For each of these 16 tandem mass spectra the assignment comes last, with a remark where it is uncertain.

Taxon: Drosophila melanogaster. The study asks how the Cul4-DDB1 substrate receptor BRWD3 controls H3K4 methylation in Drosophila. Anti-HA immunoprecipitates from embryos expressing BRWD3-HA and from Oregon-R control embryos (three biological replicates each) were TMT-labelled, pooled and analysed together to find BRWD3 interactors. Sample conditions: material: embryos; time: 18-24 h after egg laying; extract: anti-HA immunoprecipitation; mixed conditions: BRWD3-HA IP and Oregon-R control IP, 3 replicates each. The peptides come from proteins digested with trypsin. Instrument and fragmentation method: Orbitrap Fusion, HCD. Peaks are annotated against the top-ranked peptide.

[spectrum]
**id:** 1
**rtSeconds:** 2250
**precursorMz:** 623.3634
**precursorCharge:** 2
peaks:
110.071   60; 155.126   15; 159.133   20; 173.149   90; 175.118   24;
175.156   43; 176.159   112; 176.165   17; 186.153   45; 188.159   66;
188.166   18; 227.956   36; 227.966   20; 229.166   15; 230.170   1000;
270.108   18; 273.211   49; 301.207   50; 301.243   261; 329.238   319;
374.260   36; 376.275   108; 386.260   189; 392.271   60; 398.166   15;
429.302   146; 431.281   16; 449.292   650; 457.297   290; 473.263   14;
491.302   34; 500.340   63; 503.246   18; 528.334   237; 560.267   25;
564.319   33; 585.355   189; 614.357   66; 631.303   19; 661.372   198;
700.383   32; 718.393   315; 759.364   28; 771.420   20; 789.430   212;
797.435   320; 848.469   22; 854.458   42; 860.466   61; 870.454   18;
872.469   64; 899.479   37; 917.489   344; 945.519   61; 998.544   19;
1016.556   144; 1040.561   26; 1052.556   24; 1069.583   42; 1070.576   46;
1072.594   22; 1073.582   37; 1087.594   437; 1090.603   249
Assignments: no ion series assigned
Peptide: none found
Observed mass: 1244.712 Da

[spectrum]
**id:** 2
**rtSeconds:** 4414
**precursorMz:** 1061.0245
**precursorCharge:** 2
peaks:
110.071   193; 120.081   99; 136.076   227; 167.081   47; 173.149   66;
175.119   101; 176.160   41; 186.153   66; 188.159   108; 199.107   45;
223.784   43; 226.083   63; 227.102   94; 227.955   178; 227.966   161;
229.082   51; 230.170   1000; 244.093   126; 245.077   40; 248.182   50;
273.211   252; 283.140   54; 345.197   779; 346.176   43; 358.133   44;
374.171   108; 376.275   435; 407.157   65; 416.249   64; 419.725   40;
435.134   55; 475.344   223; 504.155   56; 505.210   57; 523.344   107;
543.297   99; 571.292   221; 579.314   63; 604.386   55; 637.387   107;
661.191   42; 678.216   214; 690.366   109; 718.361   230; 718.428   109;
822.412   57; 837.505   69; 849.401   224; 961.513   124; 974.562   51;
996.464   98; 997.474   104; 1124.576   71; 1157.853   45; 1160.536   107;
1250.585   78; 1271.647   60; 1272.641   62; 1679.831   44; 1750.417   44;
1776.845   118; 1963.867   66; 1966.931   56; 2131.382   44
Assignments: 376.275: y1 +K(tmt); 475.344: y2 +V; 604.386: y3 +E; 718.428: y4 +N; 961.513: y6 +NE; 1124.576: y7 +Y; 1271.647: y8 +F; 345.197: b1 +(tmt)-D; 571.292: b3 +PE; 718.361: b4 +F; 849.401: b5 +M; 996.464: b6 +F; 543.297: a3; 690.366: a4; 358.133: int. NEN; 374.171: int. PEF; 407.157: int. YNE; 505.210: int. PEFM; 120.081: imm(F); 136.076: imm(Y); 230.170: whole tag; 997.474: b6+i; 1272.641: y8+i
Peptide: (tmt)-DPEFMFYNENEVK(tmt) via the M+1 peak, probability 0.99
Theoretical neutral mass: 2119.0338 Da
Observed mass: 2120.034 Da (M+1 peak)

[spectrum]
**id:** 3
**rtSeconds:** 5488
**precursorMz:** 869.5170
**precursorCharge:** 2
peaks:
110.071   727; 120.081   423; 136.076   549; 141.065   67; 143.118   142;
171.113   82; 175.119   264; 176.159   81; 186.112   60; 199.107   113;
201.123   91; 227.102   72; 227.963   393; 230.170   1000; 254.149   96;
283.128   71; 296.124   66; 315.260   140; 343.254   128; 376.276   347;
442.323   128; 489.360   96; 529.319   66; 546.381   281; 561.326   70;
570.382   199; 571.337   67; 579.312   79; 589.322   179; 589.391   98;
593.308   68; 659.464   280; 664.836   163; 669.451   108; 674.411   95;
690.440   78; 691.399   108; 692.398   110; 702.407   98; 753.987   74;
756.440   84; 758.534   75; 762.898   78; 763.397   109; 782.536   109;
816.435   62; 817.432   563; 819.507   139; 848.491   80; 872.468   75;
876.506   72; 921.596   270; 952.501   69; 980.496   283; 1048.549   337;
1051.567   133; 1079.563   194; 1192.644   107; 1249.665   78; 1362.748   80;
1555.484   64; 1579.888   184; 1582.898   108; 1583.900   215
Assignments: 376.276: y1 +K(tmt); 489.360: y2 +L; 546.381: y3 +G; 659.464: y4 +L; 758.534: y5 +V; 921.596: y6 +Y; 589.322: b2 +(tmt)-MK(succ); 702.407: b3 +L; 817.432: b4 +D; 980.496: b5 +Y; 1079.563: b6 +V; 1192.644: b7 +L; 1249.665: b8 +G; 1362.748: b9 +L; 561.326: a2; 674.411: a3; 952.501: a5; 1051.567: a6; 136.076: imm(Y); 230.170: whole tag
Peptide: (tmt)-MK(succ)LDYVLGLK(tmt), probability 0.90
Theoretical neutral mass: 1737.0152 Da
Observed mass: 1737.019 Da

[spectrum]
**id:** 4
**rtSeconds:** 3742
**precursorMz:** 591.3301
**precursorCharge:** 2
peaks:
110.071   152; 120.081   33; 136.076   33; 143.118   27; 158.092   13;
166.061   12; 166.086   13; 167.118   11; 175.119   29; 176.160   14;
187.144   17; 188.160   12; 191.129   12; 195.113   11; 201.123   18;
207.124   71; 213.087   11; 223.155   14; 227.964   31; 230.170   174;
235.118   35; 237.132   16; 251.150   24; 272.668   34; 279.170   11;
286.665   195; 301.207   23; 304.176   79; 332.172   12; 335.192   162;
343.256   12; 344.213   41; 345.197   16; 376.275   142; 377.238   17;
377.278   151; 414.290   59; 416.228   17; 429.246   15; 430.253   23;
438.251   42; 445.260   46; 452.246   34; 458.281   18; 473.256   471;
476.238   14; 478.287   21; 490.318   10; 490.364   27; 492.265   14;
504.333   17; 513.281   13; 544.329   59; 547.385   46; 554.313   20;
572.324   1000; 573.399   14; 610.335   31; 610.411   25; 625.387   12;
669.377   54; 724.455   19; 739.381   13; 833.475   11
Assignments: 166.086: y1 +F; 279.170: y2 +I; 416.228: y3 +H; 513.281: y4 +P; 610.335: y5 +P; 344.213: b1 +(tmt)-N; 473.256: b2 +E; 572.324: b3 +V; 669.377: b4 +P; 452.246: b6²⁺ +PH; 554.313: b3-H2O; 445.260: a2; 544.329: a3; 167.118: int. PP-CO; 195.113: int. PP; 207.124: int. PH-CO; 223.155: int. HI-CO; 235.118: int. PH; 251.150: int. HI; 332.172: int. PPH; 110.071: imm(H); 120.081: imm(F); 230.170: whole tag
Peptide: (tmt)-NEVPPHIF, probability 0.99
Theoretical neutral mass: 1180.6443 Da
Observed mass: 1180.646 Da

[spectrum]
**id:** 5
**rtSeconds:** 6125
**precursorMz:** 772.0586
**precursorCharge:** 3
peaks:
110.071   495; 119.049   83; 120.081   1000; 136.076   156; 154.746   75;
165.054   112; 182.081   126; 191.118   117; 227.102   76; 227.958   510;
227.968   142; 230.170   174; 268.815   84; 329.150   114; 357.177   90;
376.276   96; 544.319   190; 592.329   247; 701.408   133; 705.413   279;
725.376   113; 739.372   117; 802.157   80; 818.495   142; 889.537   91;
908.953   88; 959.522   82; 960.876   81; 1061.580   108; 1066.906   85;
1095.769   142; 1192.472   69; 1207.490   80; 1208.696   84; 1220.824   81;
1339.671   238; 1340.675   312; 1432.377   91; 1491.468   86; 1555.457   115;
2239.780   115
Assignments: 182.081: y1 +Y; 329.150: y2 +F; 592.329: b4; 705.413: b5 +I; 818.495: b6 +L; 889.537: b7 +A; 1061.580: b9 +GD; 1339.671: b11 +YD; 227.102: int. PE; 357.177: int. LAGD; 110.071: imm(H); 120.081: imm(F); 136.076: imm(Y); 230.170: whole tag; 1340.675: b11+i
Peptide: (tmt)-GFSAILAGDYDHLPEVAFY, probability 0.90
Theoretical neutral mass: 2313.1520 Da
Observed mass: 2313.154 Da

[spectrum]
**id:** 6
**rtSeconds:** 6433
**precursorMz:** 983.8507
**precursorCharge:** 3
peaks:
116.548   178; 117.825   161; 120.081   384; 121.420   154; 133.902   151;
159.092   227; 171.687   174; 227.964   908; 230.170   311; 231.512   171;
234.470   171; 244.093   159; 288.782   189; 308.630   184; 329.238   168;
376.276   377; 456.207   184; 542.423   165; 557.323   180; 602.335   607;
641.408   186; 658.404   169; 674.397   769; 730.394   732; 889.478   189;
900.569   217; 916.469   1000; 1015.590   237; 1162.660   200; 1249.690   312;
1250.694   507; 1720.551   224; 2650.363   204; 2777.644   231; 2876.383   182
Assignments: 674.397: y6; 900.569: y8 +LL; 1015.590: y9 +D; 1162.660: y10 +F; 1249.690: y11 +S; 329.238: b1 +(tmt)-V; 602.335: b4 +SAD; 730.394: b5 +Q; 916.469: b6 +W; 244.093: int. DQ; 120.081: imm(F); 159.092: imm(W); 230.170: whole tag; 1250.694: y11+i
Peptide: (tmt)-VSADQWPNGTEATISFDLLPAFLAR via the M+1 peak, probability 0.85
Theoretical neutral mass: 2947.5283 Da
Observed mass: 2948.530 Da (M+1 peak)

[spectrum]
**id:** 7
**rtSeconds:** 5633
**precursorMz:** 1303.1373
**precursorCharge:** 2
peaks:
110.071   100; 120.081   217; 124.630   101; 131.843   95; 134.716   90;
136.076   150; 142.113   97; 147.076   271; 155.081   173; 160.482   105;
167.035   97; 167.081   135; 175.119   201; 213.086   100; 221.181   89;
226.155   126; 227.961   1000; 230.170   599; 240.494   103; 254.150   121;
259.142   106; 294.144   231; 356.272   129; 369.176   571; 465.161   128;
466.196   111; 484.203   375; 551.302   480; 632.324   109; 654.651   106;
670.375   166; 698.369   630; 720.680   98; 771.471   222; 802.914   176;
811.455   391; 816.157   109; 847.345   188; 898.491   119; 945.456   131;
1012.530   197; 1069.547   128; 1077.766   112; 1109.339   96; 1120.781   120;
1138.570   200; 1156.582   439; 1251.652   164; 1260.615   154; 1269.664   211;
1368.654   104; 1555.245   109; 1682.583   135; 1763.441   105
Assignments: 147.076: y1 +Q; 294.144: y2 +F; 551.302: b3 +(tmt)-SYA; 698.369: b4 +F; 811.455: b5 +L; 898.491: b6 +S; 1012.530: b7 +N; 1069.547: b8 +G; 1156.582: b9 +S; 1269.664: b10 +L; 1138.570: b9-H2O; 1251.652: b10-H2O; 670.375: a4; 254.150: int. VPG; 369.176: int. PGVD; 465.161: int. DDYA; 484.203: int. PGVDD; 120.081: imm(F); 136.076: imm(Y); 230.170: whole tag
Peptide: (tmt)-SYAFLSNGSLPVPGVDDYAEFQ, probability 0.90
Theoretical neutral mass: 2604.2587 Da
Observed mass: 2604.260 Da

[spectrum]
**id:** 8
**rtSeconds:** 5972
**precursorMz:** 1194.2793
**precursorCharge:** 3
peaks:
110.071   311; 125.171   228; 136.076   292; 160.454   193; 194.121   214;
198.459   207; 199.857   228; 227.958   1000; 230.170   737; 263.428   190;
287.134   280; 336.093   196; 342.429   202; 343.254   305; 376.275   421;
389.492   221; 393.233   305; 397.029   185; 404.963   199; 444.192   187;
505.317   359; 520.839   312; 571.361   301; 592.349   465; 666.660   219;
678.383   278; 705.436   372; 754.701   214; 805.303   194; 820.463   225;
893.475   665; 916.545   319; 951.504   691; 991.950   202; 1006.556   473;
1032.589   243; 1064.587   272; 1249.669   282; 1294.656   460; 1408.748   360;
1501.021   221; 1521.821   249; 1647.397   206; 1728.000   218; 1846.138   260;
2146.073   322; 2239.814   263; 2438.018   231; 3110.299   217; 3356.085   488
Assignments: 376.275: y1 +K(tmt); 505.317: y2 +E; 592.349: y3 +S; 705.436: y4 +L; 820.463: y5 +D; 951.504: y6 +M; 1064.587: y7 +I; 1249.669: y9 +GQ; 393.233: b1 +(tmt)-Y; 678.383: b3 +WV; 893.475: b5 +NT; 1006.556: b6 +L; 1294.656: b10; 287.134: int. TGQ; 136.076: imm(Y); 230.170: whole tag
Peptide: (tmt)-YWVNTLGSSGLLTNTEYTTGQIMDLSEK(tmt) via the M+1 peak, probability 0.65 or (tmt)-YWVNTLGSSGLLTN(deam)TEYTTGQIMDLSEK(tmt), probability 0.25
Deamidation and a 13C precursor both add about 1 Da.
Observed mass: 3579.816 Da (M+1 peak)

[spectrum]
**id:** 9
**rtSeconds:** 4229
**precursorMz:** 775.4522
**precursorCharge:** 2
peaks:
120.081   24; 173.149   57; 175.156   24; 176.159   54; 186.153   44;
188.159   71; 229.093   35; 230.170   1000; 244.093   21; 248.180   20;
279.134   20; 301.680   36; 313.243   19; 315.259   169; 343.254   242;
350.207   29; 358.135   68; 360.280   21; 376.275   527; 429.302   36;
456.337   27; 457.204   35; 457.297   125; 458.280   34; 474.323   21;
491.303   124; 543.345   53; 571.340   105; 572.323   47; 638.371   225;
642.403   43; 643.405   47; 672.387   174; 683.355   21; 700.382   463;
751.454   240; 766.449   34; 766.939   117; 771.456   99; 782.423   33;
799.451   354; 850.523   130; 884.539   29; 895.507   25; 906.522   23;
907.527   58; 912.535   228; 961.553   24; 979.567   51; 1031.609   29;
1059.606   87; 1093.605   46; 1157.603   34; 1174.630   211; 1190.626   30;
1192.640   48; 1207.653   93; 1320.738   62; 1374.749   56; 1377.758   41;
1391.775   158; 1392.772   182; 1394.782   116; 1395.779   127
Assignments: 376.275: y1 +K(tmt); 491.303: y2 +D; 638.371: y3 +F; 751.454: y4 +L; 850.523: y5 +V; 979.567: y6 +Q(deam); 1093.605: y7 +N; 1207.653: y8 +N; 343.254: b1 +(tmt)-L; 457.297: b2 +N; 571.340: b3 +N; 700.382: b4 +Q(deam); 799.451: b5 +V; 912.535: b6 +L; 1059.606: b7 +F; 1174.630: b8 +D; 961.553: y6-H2O; 1190.626: y8-NH3; 683.355: b4-NH3; 782.423: b5-NH3; 895.507: b6-NH3; 1157.603: b8-NH3; 315.259: a1; 429.302: a2; 543.345: a3; 672.387: a4; 771.456: a5; 884.539: a6; 1031.609: a7; 766.449: precursor-H2O²⁺; 766.939: precursor-NH3²⁺; 229.093: int. NN; 244.093: int. NQ(deam); 358.135: int. NNQ(deam); 457.204: int. NNQ(deam)V; 120.081: imm(F); 230.170: whole tag
Peptide: (tmt)-LNNQ(deam)VLFDK(tmt), probability 0.98
Theoretical neutral mass: 1548.8917 Da
Observed mass: 1548.890 Da

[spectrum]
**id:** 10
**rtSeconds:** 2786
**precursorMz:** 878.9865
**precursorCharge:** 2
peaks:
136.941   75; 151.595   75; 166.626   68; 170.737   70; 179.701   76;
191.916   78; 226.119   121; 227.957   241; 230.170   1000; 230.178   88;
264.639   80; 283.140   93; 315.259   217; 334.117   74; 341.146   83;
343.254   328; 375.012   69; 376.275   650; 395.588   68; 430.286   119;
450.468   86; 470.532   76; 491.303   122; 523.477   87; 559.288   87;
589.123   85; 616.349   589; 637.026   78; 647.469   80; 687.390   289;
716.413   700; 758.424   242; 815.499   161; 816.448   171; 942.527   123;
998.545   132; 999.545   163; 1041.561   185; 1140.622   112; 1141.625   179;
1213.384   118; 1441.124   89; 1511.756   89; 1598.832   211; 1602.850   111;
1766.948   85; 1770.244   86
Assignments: 376.275: y1 +K(tmt); 491.303: y2 +D; 716.413: y4 +PQ; 998.545: y7 +GPQ; 1140.622: y9 +AA; 343.254: b1 +(tmt)-I; 430.286: b2 +S; 616.349: b4 +AD; 687.390: b5 +A; 758.424: b6 +A; 315.259: a1; 226.119: int. PQ; 283.140: int. GPQ; 341.146: int. PQD; 230.170: whole tag; 999.545: y7+i; 1141.625: y9+i
Peptide: (tmt)-ISADAAGPQPQDK(tmt) via the M+1 peak, probability 0.99
Theoretical neutral mass: 1754.9569 Da
Observed mass: 1755.958 Da (M+1 peak)

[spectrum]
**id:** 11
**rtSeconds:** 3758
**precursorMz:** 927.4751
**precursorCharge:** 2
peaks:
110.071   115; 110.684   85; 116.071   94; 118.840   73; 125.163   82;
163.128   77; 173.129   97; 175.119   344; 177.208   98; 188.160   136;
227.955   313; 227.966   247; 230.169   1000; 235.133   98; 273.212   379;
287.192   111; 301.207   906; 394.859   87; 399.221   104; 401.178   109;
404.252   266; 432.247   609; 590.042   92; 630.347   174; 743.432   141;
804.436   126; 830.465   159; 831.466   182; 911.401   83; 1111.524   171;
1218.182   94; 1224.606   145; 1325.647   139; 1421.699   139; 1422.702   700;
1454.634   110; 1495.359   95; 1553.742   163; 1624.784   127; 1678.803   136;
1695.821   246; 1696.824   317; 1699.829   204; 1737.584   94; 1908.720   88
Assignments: 175.119: y1 +R; 1421.699: y12; 301.207: b1 +(tmt)-A; 432.247: b2 +M; 630.347: b4 +PT; 743.432: b5 +L; 830.465: b6 +S; 401.178: y3-NH3; 273.212: a1; 404.252: a2; 399.221: int. PTLS; 230.169: whole tag; 831.466: b6+i; 1422.702: y12+i
Peptide: (tmt)-AMPTLSIQYSNNER via the M+1 peak, probability 0.85
Theoretical neutral mass: 1851.9352 Da
Observed mass: 1852.936 Da (M+1 peak)

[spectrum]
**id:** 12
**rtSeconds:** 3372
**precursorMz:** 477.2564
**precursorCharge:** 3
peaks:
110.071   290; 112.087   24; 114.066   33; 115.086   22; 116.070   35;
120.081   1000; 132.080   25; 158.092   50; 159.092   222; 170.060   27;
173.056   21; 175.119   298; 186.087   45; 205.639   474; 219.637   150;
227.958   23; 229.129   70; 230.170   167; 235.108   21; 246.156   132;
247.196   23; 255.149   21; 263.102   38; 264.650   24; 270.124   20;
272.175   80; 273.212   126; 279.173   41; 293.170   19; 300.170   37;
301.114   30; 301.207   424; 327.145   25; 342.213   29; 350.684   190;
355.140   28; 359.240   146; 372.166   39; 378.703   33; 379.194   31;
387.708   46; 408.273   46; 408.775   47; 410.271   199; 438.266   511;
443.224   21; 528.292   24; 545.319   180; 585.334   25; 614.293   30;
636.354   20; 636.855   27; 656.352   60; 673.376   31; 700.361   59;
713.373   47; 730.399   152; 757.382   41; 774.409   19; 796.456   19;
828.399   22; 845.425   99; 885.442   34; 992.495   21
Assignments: 175.119: y1 +R; 246.156: y2 +A; 359.240: y3 +I; 545.319: y4 +W; 673.376: y5 +Q; 730.399: y6 +G; 845.425: y7 +D; 992.495: y8 +F; 301.207: b1 +(tmt)-A; 438.266: b2 +H; 219.637: b2²⁺; 585.334: b3 +F; 293.170: b3²⁺; 700.361: b4 +D; 350.684: b4²⁺; 757.382: b5 +G; 379.194: b5²⁺; 885.442: b6 +Q; 443.224: b6²⁺; 158.092: y1-NH3; 229.129: y2-NH3; 342.213: y3-NH3; 528.292: y4-NH3; 264.650: y4-NH3²⁺; 656.352: y5-NH3; 713.373: y6-NH3; 828.399: y7-NH3; 273.212: a1; 410.271: a2; 173.056: int. DG; 186.087: int. GQ; 235.108: int. FD-CO; 263.102: int. FD; 272.175: int. WI-CO; 300.170: int. WI; 301.114: int. DGQ; 372.166: int. GQW; 110.071: imm(H); 112.087: imm(R-NH3); 120.081: imm(F); 159.092: imm(W); 230.170: whole tag
Peptide: (tmt)-AHFDGQWIAR, probability 0.99
Theoretical neutral mass: 1428.7465 Da
Observed mass: 1428.747 Da

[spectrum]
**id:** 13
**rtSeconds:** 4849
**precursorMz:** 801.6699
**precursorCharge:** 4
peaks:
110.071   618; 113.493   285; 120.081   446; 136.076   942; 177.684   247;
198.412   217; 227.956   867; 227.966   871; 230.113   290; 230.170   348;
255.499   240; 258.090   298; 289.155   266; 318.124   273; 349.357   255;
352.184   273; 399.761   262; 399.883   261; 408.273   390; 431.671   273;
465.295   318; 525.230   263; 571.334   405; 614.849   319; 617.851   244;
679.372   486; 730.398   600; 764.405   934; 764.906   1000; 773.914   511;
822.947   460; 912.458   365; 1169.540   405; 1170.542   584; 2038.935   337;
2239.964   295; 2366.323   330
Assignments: 912.458: y7; 1169.540: y9 +PC(cam); 408.273: b3²⁺ +(tmt)-LK(tmt)D; 465.295: b4²⁺ +N; 571.334: b6²⁺ +PD; 614.849: b7²⁺ +S; 679.372: b8²⁺ +E; 822.947: b11²⁺ +TSV; 318.124: y2-NH3; 399.761: b3-NH3²⁺; 764.405: b10-H2O²⁺; 764.906: b10-NH3²⁺; 258.090: int. PC(cam); 136.076: imm(Y); 230.170: whole tag; 1170.542: y9+i
Peptide: (tmt)-LK(tmt)DNPDSETSVLLYPC(cam)LYSTIC(cam)R via the M+1 peak, probability 0.90
Theoretical neutral mass: 3201.6456 Da
Observed mass: 3202.650 Da (M+1 peak)

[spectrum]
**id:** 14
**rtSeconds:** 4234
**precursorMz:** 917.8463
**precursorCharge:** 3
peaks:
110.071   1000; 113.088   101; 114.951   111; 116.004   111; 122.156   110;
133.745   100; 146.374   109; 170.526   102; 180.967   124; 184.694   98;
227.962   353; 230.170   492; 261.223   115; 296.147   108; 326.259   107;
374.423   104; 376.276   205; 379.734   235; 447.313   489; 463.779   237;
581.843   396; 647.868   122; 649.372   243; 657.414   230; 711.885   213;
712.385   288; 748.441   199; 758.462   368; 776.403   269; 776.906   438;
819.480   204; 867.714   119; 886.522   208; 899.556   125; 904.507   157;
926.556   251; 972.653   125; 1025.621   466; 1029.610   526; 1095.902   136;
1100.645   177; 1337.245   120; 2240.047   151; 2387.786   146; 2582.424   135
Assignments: 376.276: y1 +K(tmt); 447.313: y2 +A; 649.372: y4 +SD; 748.441: y5 +V; 819.480: y6 +A; 1029.610: y8 +PL; 1100.645: y9 +A; 657.414: b4; 758.462: b5 +T; 926.556: b7 +PA; 1025.621: b8 +V; 581.843: b9²⁺ +H; 711.885: b11²⁺ +ME; 776.403: b12²⁺ +E; 110.071: imm(H); 230.170: whole tag; 712.385: b11²⁺+i; 776.906: b12²⁺+i
Peptide: (tmt)-IVTNTPAVHMEEVAPLAVSDAK(tmt) via the M+1 peak, probability 0.99
Theoretical neutral mass: 2749.5090 Da
Observed mass: 2750.517 Da (M+1 peak)

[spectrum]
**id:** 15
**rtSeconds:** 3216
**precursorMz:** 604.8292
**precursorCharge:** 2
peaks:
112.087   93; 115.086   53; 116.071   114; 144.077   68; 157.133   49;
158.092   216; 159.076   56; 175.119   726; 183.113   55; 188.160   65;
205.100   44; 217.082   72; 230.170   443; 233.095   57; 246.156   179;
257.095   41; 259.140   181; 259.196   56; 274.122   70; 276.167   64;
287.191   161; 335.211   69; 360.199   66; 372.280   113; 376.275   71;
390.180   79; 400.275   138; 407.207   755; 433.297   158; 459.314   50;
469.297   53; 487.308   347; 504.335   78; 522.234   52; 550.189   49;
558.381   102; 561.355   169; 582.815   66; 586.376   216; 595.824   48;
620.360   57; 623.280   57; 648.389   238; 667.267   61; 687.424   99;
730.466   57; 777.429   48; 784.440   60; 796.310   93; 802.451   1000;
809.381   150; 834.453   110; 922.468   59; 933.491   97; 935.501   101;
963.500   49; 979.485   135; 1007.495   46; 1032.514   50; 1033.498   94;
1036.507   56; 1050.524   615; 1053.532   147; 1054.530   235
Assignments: 175.119: y1 +R; 276.167: y2 +T; 407.207: y3 +M; 522.234: y4 +D; 623.280: y5 +T; 809.381: y7 +SV; 922.468: y8 +L; 287.191: b1 +(tmt)-G; 400.275: b2 +L; 487.308: b3 +S; 586.376: b4 +V; 687.424: b5 +T; 802.451: b6 +D; 933.491: b7 +M; 158.092: y1-NH3; 259.140: y2-NH3; 390.180: y3-NH3; 469.297: b3-H2O; 784.440: b6-H2O; 259.196: a1; 372.280: a2; 459.314: a3; 558.381: a4; 595.824: precursor-H2O²⁺; 205.100: int. MT-CO; 217.082: int. TD; 233.095: int. MT; 112.087: imm(R-NH3); 230.170: whole tag
Peptide: (tmt)-GLSVTDMTR, probability 0.99
Theoretical neutral mass: 1207.6434 Da
Observed mass: 1207.644 Da

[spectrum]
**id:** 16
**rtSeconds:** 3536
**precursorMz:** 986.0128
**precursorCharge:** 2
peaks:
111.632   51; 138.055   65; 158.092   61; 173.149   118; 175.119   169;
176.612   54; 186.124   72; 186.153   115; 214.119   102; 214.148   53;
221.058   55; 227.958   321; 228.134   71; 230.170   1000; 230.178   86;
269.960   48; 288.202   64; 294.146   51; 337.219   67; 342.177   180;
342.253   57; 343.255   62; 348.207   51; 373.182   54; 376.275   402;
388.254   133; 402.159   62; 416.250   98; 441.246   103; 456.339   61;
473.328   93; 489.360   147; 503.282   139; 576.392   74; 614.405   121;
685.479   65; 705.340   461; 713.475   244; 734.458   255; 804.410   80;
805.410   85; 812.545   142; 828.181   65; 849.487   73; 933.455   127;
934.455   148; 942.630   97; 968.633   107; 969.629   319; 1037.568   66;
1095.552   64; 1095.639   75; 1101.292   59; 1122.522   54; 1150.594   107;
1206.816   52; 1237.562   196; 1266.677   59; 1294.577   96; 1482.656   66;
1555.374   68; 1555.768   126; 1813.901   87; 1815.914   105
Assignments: 376.275: y1 +K(tmt); 489.360: y2 +I; 576.392: y3 +S; 734.458: y5 +GT; 849.487: y6 +D; 1037.568: y8 +TS; 416.250: b1 +(tmt)-W; 503.282: b2 +S; 705.340: b4 +SD; 804.410: b5 +V; 933.455: b6 +E; 388.254: a1; 230.170: whole tag; 805.410: b5+i; 934.455: b6+i
Peptide: (tmt)-WSSDVETSDGTSIK(tmt) via the M+1 peak, probability 0.99
Theoretical neutral mass: 1969.0046 Da
Observed mass: 1970.011 Da (M+1 peak)